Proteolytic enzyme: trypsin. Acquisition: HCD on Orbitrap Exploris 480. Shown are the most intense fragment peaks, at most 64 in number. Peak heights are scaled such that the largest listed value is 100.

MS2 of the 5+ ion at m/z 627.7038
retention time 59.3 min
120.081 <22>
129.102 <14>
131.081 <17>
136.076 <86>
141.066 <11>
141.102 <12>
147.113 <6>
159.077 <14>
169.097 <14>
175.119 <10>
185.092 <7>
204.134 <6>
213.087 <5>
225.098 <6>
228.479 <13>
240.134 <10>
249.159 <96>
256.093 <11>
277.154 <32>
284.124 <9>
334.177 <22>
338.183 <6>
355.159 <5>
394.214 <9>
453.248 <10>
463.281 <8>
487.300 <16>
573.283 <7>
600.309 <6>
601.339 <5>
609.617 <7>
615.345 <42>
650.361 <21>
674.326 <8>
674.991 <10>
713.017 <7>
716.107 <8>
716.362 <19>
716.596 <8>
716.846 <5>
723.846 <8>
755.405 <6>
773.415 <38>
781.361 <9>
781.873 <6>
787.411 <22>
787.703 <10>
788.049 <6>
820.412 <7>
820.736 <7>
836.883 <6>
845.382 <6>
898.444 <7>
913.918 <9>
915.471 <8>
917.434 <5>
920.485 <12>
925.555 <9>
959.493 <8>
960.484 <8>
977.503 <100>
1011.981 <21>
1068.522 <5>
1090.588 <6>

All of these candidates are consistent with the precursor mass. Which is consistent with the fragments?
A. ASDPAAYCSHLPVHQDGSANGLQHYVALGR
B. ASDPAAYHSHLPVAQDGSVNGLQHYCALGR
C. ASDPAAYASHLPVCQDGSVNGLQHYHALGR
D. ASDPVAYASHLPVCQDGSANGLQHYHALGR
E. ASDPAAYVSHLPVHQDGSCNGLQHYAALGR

ASDPAAYVSHLPVHQDGSCNGLQHYAALGR, candidate E.

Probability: 99%
Explained peaks: 131.081 [a2], 136.076 [imm Y], 141.066 [b2-18], 159.077 [b2], 175.119 [y1], 240.134 [PAA internal], 256.093 [b3-18], 284.124 [DPA internal], 334.177 [AYV internal], 338.183 [SHL internal], 355.159 [DPAA internal], 394.214 [y7^2], 487.300 [y5], 600.309 [y11^2], 609.617 [y17^3], 650.361 [y6], 674.991 [y19^3], 723.846 [y14^2], 781.361 [y15^2], 787.411 [y7], 820.412 [y23^3], 836.883 [y16-17^2], 845.382 [y16^2], 898.444 [y25^3], 913.918 [y17^2], 915.471 [y8], 1011.981 [y19^2], 1068.522 [y20^2]